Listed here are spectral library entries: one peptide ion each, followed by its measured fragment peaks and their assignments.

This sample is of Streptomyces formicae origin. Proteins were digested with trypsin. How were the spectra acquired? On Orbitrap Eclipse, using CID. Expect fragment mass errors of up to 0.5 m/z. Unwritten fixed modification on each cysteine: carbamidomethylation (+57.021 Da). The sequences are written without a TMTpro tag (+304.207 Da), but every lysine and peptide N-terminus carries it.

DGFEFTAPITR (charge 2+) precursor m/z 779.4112
(391.19,47);(391.63,25);(418.20,40);
(420.17,321) [b1];(450.19,32);(451.28,244);
(452.21,28);(469.22,100) [y4-NH3];(477.23,28) [b2];
(486.31,95) [y4];(492.17,44);(517.23,63);
(527.70,41);(555.34,87);(557.28,63) [y5];
(570.13,26);(571.16,51);(588.30,144);
(596.29,28) [a3];(624.21,43);(636.21,24);
(636.61,25);(637.42,696);(638.30,65);
(650.49,29);(658.36,48) [y6];(681.13,33);
(714.21,40);(725.84,59);(726.43,59);
(726.94,71);(732.86,45);(733.31,58);
(734.23,62);(736.44,225);(744.15,46);
(751.30,173);(752.28,44);(753.35,260) [b4];
(757.33,228);(758.10,88);(758.54,59);
(761.28,71);(761.62,73);(763.57,55);
(770.36,236) [prec-H2O 2+];(770.85,86);(805.36,357) [y7];
(806.30,59) [y7 13C];(807.47,271);(822.39,177);
(823.27,24);(826.74,30);(835.13,48);
(858.43,47);(859.97,47);(888.05,31);
(900.43,70) [b5];(903.40,32);(904.40,122);
(905.37,37);(918.42,24);(921.39,446);
(922.31,43);(934.38,64) [y8];(935.27,67);
(970.56,200);(983.49,33) [b6-H2O];(1001.44,65) [b6];
(1005.04,27);(1037.73,356);(1038.21,152);
(1038.54,64);(1041.54,113);(1054.48,90) [b7-H2O];
(1072.50,275) [b7];(1073.45,55) [b7 13C];(1081.53,63) [y9];
(1090.40,38);(1107.46,164);(1108.53,26);
(1138.60,687) [y10];(1139.54,94) [y10 13C];(1253.64,49);
(1282.59,52) [b9];(1328.61,127);(1382.52,52);
(1383.67,70) [b10];(1385.50,47);(1396.62,228);
(1397.64,148);(1398.66,31);(1399.71,25);
(1400.66,999);(1401.15,35);(1401.68,256);
(1402.67,379);(1403.66,362);(1404.43,37);
(1431.64,43)
ID confidence: probable

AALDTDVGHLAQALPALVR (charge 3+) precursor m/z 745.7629
(447.30,37) [b2];(451.31,42);(475.24,47);
(550.48,33);(555.34,460) [y5];(556.32,73) [y5 13C];
(560.34,31) [b3];(578.83,308);(579.37,72);
(583.73,40);(592.22,33);(592.80,921) [b9 2+];
(593.37,164);(594.83,172) [y11 2+];(595.42,74);
(623.40,124) [y12 2+];(639.55,73);(640.11,187);
(649.33,745) [b10 2+];(649.88,226);(663.24,132);
(663.64,224);(663.98,145);(667.11,333);
(668.51,166) [y6];(672.88,263) [y13 2+];(673.44,86);
(674.47,97);(675.41,321) [b4];(684.86,404) [b11 2+];
(685.37,212);(693.32,80);(696.22,234);
(696.69,285);(697.05,167);(705.25,40);
(709.50,32);(711.00,146);(714.48,41);
(717.54,34);(724.88,33);(727.92,49);
(734.06,42);(736.90,40);(739.52,242) [y7];
(740.57,40) [y7 13C];(780.91,162) [y15 2+];(781.43,72);
(784.40,298) [b13 2+];(784.96,251);(786.82,37);
(787.46,30);(827.00,42);(833.15,36);
(836.95,54);(841.00,442) [b14 2+];(841.51,213);
(867.57,436) [y8];(868.52,105) [y8 13C];(891.52,432) [b6];
(892.44,108) [b6 13C];(910.37,49);(921.57,31);
(925.03,32) [b16 2+];(925.42,40);(930.49,32);
(938.60,999) [y9];(939.63,266) [y9 13C];(959.22,70);
(967.41,52);(967.93,115);(981.47,39);
(990.56,205) [b7];(991.53,29) [b7 13C];(994.46,125);
(994.95,158);(995.41,58);(995.87,35);
(1029.60,35) [b8-H2O];(1030.52,62);(1030.98,49);
(1031.36,43);(1031.85,67);(1037.83,31);
(1039.59,128);(1040.13,87);(1040.57,82);
(1041.14,132);(1041.54,55);(1044.02,87);
(1044.50,239);(1044.86,36);(1045.20,81);
(1047.58,402) [b8];(1048.44,80) [b8 13C];(1051.70,364) [y10];
(1052.70,187) [y10 13C];(1188.69,32) [y11];(1245.72,67) [y12];
(1286.46,31)
ID confidence: confident

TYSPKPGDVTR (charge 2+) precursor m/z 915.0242
(362.34,26);(375.19,344) [y3];(378.29,27) [a1];
(388.25,45);(406.34,89) [b1];(490.26,25) [y4];
(541.13,29);(551.35,42) [b2-H2O];(569.33,86) [b2];
(587.41,65) [y8 2+];(593.22,45);(628.48,43) [a3];
(630.87,57) [y9 2+];(638.29,25) [b3-H2O];(644.39,491) [y6];
(645.28,75) [y6 13C];(656.38,187) [b3];(712.37,70) [y10 2+];
(727.88,76);(753.93,27);(762.84,36);
(781.35,22);(799.48,46);(800.35,27);
(827.83,93);(828.49,42);(836.98,142);
(842.02,23);(862.81,27);(866.26,25);
(875.81,20);(879.64,39);(885.07,380);
(886.52,21);(892.40,21);(893.02,211);
(893.50,19);(893.95,67);(897.11,81);
(897.58,41);(898.07,48);(900.01,91);
(905.95,245) [prec-H2O 2+];(906.43,63);(906.86,20);
(1076.58,30) [y7];(1144.16,26);(1156.88,19);
(1157.83,27);(1167.69,22) [b5-H2O];(1173.73,421) [y8];
(1174.68,114) [y8 13C];(1185.74,452) [b5];(1186.78,28) [b5 13C];
(1203.68,20);(1243.64,32) [y9-NH3];(1260.72,388) [y9];
(1261.65,81) [y9 13C];(1294.64,34);(1297.72,26);
(1357.71,37);(1358.14,23);(1423.76,456) [y10];
(1424.74,133) [y10 13C];(1436.75,27) [b8-H2O];(1454.23,32);
(1454.79,862) [b8];(1455.45,57);(1455.87,95);
(1456.29,46);(1524.83,120);(1553.73,28) [b9];
(1581.74,20);(1582.87,25);(1596.87,40);
(1597.78,64);(1599.88,147);(1626.78,24);
(1629.01,20);(1636.99,20) [b10-H2O];(1650.70,24);
(1651.84,72);(1653.83,67);(1654.89,103) [b10];
(1656.02,29) [b10 13C];(1656.86,52);(1667.84,118);
(1668.86,783);(1669.83,340);(1670.84,246);
(1671.91,999);(1672.92,602);(1673.94,461);
(1674.89,347);(1675.93,34);(1697.69,26);
(1700.00,25);(1700.82,39);(1701.86,25);
(1702.85,23)
ID confidence: confident